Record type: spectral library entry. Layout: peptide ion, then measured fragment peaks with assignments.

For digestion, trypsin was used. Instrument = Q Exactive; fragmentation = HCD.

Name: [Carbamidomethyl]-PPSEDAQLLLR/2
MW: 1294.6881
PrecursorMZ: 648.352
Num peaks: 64
96.776 6
99.092 3
101.071 2 imm Q
102.055 3 imm E
120.081 9
126.848 3
126.958 1
127.087 100 a1
127.096 2
129.066 2
129.102 6
130.065 1
130.086 3
136.075 5
143.117 3
147.113 5
157.133 2
159.091 8
169.133 2
170.059 3
173.127 3
175.119 8 y1
185.164 1
187.086 1
199.179 4
200.102 1 int(AQ)
201.123 4
203.101 1
216.096 1
217.081 2 int(SE)
226.154 1
229.117 4
230.076 1
243.133 1
244.165 12
288.202 2 y2
298.118 1
331.207 2
401.284 1 y3
456.247 2
457.266 1
499.274 5
517.306 1
577.316 7
597.843 2
625.840 24
639.304 1
639.854 2
670.444 3
681.419 1
713.464 5 y6
741.487 6
747.400 3
752.448 3
753.450 3
756.415 1
828.495 2 y7
862.459 3
910.446 1
997.520 2
1019.467 3
1044.568 6 y9
1141.621 63 y10
1143.605 3
Certainty: probable